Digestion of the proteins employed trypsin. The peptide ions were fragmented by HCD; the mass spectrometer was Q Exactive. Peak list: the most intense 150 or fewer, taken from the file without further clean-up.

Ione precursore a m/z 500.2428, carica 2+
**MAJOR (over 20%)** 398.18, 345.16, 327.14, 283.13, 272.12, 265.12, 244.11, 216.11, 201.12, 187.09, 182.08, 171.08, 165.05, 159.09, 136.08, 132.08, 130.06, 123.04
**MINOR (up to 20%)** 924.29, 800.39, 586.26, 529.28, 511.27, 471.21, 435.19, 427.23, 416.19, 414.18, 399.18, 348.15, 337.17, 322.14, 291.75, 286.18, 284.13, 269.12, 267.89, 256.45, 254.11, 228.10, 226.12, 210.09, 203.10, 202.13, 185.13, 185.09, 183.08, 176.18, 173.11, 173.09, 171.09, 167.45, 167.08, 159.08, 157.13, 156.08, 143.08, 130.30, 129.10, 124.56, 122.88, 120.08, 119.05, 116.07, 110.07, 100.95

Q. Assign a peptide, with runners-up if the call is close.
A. GWTAISTTY - confident

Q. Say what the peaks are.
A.
136.08: immonium Y
157.13: internal AI-CO
159.09: immonium W
173.09: internal TA
182.08: y1
183.08: y1 isotope
185.09: internal TT-H2O
185.13: internal AI
201.12: internal IS
202.13: internal IS isotope
203.10: internal TT
216.11: a2
244.11: b2
265.12: y2-H2O
283.13: y2
284.13: y2 isotope
286.18: internal TAI
327.14: b3-H2O
345.16: b3
398.18: b4-H2O
399.18: b4-H2O isotope
416.19: b4
471.21: y4
511.27: b5-H2O
529.28: b5
800.39: b8-H2O

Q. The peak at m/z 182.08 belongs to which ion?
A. Peak m/z 182.08 -> y1: the last residue (Y), charge 1+.